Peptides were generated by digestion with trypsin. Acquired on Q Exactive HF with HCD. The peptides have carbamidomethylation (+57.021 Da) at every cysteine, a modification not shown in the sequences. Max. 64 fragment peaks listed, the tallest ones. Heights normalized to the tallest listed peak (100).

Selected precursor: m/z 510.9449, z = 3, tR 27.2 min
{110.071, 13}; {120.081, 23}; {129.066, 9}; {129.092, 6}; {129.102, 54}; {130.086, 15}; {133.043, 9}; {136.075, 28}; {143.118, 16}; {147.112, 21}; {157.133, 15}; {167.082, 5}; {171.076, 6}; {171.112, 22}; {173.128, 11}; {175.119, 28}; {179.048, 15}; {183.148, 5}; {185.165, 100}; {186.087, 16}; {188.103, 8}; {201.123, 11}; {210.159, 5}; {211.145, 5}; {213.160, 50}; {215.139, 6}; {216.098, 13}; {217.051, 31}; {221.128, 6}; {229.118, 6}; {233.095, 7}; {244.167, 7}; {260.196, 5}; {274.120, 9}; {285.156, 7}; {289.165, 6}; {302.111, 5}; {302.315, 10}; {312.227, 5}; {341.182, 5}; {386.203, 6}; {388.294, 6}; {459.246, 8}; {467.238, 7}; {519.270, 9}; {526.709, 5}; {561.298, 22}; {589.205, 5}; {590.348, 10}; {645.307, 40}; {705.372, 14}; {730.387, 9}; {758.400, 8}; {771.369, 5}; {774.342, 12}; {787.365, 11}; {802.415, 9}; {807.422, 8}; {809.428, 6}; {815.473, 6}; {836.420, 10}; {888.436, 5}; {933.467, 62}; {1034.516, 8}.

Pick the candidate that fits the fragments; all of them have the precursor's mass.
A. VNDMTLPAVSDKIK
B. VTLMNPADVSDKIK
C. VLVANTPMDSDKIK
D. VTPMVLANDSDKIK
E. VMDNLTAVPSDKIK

Choice C, VLVANTPMDSDKIK. The b and y ions that match come to 5 for A, 5 for B, 11 for C, 6 for D and 4 for E.

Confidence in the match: confident, 99%
Explained peaks:
129.10  y1-H2O
130.09  y1-NH3
147.11  y1
185.17  a2
213.16  b2
260.20  y2
285.16  internal VAN
312.23  b3
386.20  internal VANT
388.29  y3
467.24  y8++
590.35  y5
705.37  y6
809.43  b8-NH3
836.42  y7
933.47  y8
1034.52  y9